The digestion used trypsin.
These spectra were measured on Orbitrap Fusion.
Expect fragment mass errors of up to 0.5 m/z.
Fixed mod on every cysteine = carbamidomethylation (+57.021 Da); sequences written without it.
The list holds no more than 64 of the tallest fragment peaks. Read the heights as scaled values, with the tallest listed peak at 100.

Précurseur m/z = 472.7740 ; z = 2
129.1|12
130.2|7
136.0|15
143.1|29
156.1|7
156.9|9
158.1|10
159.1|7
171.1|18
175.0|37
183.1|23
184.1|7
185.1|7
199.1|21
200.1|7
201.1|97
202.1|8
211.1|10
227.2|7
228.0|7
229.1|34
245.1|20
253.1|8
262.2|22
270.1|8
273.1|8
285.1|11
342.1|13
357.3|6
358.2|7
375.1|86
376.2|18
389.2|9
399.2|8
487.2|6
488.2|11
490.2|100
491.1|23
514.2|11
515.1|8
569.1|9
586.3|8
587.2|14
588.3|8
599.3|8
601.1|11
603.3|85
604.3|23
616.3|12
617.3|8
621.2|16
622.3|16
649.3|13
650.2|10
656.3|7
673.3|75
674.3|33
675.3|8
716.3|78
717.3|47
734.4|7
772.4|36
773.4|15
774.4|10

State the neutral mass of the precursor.
943.533 Da, which is the difference m/z − 1.00728 multiplied by 2.

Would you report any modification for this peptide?
Nope.

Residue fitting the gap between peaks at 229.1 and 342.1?
Gap of 113.0 observed, consistent with residue mass 113.1 for leucine or isoleucine (L/I).

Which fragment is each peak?
y1 (175.0); y2 (262.2); y3 (375.1); y4 (490.2); y5 (603.3); y6 (716.3); b2 (229.1); b3 (342.1); y2-NH3 (245.1); y3-H2O (357.3); y3-NH3 (358.2); y5-NH3 (586.3); y7-H2O(2+) (399.2); b2-H2O (211.1); a2 (201.1); y3 M+1 (376.2); y4 M+1 (491.1); y5 M+1 (604.3); y6 M+1 (717.3)

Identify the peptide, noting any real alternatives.
EVLIDISR
Confidence in the match: 99%
Other contenders: -